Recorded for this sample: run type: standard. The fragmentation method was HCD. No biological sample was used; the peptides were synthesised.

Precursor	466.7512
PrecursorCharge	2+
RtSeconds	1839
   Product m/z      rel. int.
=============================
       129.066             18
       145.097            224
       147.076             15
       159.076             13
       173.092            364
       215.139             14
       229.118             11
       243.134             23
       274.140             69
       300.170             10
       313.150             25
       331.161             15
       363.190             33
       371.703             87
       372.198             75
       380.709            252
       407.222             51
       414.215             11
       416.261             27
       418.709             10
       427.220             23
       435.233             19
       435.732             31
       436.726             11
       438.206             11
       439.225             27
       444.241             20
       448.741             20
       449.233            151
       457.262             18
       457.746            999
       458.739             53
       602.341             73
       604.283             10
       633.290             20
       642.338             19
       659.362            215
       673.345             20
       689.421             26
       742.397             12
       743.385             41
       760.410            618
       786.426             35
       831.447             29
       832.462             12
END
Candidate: TATGWRLQ, probability 99%
Formula: C41H65N13O12 | Precursor error: +0.3 ppm | Intensity explained: 86% | Bond coverage: 7 of 7 | Precursor neutral mass: 931.488 Da
Peak assignments:
* 129.066 = y1-H2O+
* 145.097 = a2+
* 147.076 = y1+
* 159.076 = internal-TG
* 173.092 = b2+
* 243.134 = y2-NH3+
* 274.140 = b3+
* 313.150 = b4-H2O+
* 331.161 = b4+
* 371.703 = y6-H2O++
* 372.198 = y6-NH3++
* 380.709 = y6++
* 407.222 = y7-H2O++
* 416.261 = y3+
* 457.746 = prec-H2O++
* 602.341 = y4+
* 642.338 = y5-NH3+
* 659.362 = y5+
* 673.345 = b6+
* 742.397 = y6-H2O+
* 743.385 = y6-NH3+
* 760.410 = y6+
* 786.426 = b7+
* 831.447 = y7+